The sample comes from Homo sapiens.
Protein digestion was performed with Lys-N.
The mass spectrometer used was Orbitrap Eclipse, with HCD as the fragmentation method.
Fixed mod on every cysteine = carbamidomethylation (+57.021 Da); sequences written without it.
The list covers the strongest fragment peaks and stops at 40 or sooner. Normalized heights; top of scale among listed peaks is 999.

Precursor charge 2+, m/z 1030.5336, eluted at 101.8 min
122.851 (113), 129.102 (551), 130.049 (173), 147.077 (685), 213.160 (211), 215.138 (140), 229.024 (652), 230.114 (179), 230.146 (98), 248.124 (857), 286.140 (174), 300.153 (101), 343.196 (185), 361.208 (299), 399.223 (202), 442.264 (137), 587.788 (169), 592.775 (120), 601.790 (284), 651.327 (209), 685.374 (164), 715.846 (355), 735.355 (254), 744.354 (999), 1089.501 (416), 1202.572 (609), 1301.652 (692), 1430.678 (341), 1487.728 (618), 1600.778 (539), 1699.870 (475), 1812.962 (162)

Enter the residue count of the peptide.
Length: 19 residues.

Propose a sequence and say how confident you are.
KLGGTIDDCELVEGLVLTQ (confidence 99%)

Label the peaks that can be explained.
147.08	y1
248.12	y2
361.21	y3
1089.50	b10
1202.57	b11
601.79	b11 2+
1301.65	b12
651.33	b12 2+
1430.68	b13
715.85	b13 2+
1487.73	b14
744.35	b14 2+
1600.78	b15
1699.87	b16
1812.96	b17
130.05	y1-NH3
230.11	y2-H2O
343.20	y3-H2O
442.26	y4-H2O
592.78	b11-H2O 2+
735.36	b14-H2O 2+
213.16	int LV
215.14	int TI
286.14	int VEG
300.15	int EGL
399.22	int LVEG

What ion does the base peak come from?
m/z 744.354 is labelled b14 2+, which refers to the first 14 residues (KLGGTIDDCELVEG), charge 2+.